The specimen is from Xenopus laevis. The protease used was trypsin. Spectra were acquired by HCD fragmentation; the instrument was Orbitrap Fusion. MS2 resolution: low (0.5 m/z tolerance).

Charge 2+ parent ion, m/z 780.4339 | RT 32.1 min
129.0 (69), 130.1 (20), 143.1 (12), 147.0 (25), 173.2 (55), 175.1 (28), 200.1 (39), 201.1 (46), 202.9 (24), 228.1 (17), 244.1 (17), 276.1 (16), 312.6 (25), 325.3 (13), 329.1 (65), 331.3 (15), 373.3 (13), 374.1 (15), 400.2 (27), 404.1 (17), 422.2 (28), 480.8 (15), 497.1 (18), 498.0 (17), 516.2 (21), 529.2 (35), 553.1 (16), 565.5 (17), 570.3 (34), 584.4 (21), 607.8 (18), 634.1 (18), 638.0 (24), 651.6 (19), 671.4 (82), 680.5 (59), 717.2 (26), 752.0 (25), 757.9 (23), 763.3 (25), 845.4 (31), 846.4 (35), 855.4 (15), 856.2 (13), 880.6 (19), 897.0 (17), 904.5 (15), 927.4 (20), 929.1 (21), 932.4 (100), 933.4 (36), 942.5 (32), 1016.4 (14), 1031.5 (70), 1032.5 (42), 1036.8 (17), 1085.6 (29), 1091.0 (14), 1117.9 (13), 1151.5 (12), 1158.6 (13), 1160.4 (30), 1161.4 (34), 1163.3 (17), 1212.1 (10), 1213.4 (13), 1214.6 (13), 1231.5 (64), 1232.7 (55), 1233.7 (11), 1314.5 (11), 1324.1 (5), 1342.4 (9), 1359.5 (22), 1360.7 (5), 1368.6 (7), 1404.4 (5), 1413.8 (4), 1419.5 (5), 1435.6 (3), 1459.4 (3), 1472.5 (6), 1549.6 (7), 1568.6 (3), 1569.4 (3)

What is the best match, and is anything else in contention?
1. SLQAEVSSSTPVKVK | 99%

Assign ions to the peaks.
m/z 147.0: y1
m/z 374.1: y3
m/z 570.3: y5
m/z 671.4: y6
m/z 845.4: y8
m/z 932.4: y9
m/z 1031.5: y10
m/z 516.2: y10 2+
m/z 1160.4: y11
m/z 1231.5: y12
m/z 680.5: y13 2+
m/z 201.1: b2
m/z 329.1: b3
m/z 400.2: b4
m/z 529.2: b5
m/z 1314.5: b13
m/z 1413.8: b14
m/z 129.0: y1-H2O
m/z 1214.6: y12-NH3
m/z 173.2: a2
m/z 933.4: y9 M+1
m/z 1032.5: y10 M+1
m/z 1232.7: y12 M+1

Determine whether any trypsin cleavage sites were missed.
1, C-terminal to K13.

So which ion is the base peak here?
m/z 932.4 is assigned as y9, that is, the last 9 residues (SSSTPVKVK), charge 1+.

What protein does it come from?
Ubinuclein-2 (ubn2.L, A0A974D4G4), residues 853 to 867; the same sequence is also encoded elsewhere (other genes: 1).